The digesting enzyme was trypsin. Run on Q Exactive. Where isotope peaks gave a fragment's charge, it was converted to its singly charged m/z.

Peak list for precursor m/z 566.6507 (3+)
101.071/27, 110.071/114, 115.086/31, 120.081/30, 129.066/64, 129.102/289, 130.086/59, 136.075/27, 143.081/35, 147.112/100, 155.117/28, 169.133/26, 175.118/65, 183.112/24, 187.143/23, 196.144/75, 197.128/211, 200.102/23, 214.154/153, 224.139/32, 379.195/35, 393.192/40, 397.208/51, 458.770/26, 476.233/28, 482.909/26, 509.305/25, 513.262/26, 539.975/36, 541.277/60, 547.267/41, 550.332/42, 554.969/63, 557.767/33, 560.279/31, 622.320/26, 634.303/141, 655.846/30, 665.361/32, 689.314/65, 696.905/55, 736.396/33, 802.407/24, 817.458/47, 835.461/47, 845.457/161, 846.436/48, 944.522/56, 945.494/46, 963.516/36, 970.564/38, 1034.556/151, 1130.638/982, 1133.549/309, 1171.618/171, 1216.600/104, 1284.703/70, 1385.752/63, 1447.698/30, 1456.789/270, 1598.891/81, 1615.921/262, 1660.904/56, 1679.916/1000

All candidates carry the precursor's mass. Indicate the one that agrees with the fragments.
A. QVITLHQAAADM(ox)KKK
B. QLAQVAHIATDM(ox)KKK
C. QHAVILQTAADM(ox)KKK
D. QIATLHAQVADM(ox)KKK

D, namely QIATLHAQVADM(ox)KKK.

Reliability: 99%
Explained peaks: y1-H2O = 129.102; y13 = 1456.789; y10 = 1171.618; b8-H2O = 845.457; a2 = 214.154; y9 = 1034.556; immonium H = 110.071; y1 = 147.112; y11 = 1284.703; y12 = 1385.752; y1-NH3 = 130.086; b9-H2O = 944.522; b4-NH3 = 397.208; b8-NH3 = 846.436; y7-H2O = 817.458; y7 = 835.461; b9-NH3 = 945.494; y4 = 550.332; y9-CH4SO = 970.564; y8 = 963.516; y6 = 736.396; b2-H2O = 224.139; y5 = 665.361; a1 = 101.071; b5-H2O = 509.305